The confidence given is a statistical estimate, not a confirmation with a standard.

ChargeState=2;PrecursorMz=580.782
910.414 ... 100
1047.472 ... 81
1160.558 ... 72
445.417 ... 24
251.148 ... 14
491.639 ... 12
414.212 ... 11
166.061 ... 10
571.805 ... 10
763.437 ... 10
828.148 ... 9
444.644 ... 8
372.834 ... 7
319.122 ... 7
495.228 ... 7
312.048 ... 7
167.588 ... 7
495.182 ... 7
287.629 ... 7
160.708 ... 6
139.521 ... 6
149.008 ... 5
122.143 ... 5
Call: IHYDDAAIDK
P(correct): 0.90
Lower-ranked matches: none found
Mods: none; Elemental formula: C51H77N13O18; Explained intensity: 64%; Bond coverage: 3 of 9; Neutral mass: 1159.549 Da
Assigned peaks: y8 (910.414) | y9 (1047.472) | parent (1160.558) | b2 (251.148) | b3 (414.212)

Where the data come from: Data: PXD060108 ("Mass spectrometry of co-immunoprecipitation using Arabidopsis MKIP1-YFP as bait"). The biological source of the sample is Arabidopsis thaliana. Sample conditions: strain: Col-0; extract: anti-YFP co-immunoprecipitate. Digested with trypsin. Recorded on Q Exactive. Peaks come from MaxQuant's processed lists, in which most multiply charged fragments are given as 1+.